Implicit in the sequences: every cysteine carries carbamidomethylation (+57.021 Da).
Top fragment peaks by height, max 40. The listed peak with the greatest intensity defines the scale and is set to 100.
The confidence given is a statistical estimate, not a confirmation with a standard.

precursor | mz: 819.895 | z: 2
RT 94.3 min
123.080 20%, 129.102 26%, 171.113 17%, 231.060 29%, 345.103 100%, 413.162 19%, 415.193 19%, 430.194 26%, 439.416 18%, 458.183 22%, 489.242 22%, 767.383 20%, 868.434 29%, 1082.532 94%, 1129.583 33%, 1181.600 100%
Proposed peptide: DDNIVDVTSYEQLK - 90%
PTMs: none
Chemical formula: C70H111N17O28
Theoretical neutral mass: 1637.7784 Da
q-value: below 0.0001
From protein: proline--tRNA ligase (CHLRE_09g406200v5, A0A2K3DFA0)
Residues: 486-499
Protein's organism: Chlamydomonas reinhardtii
Fragment matches:
| m/z | ion |
|---|---|
| 767.38 | y6 |
| 868.43 | y7 +T |
| 1082.53 | y9 +DV |
| 1181.60 | y10 +V |
| 231.06 | b2 +DD |
| 345.10 | b3 +N |
| 458.18 | b4 +I |
| 129.10 | y1-H2O |
| 430.19 | a4 |

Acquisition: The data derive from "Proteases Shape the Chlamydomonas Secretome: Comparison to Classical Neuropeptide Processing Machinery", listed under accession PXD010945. The sample was prepared from Chlamydomonas reinhardtii. The digest was prepared with trypsin. The instrument in this experiment was Orbitrap Fusion.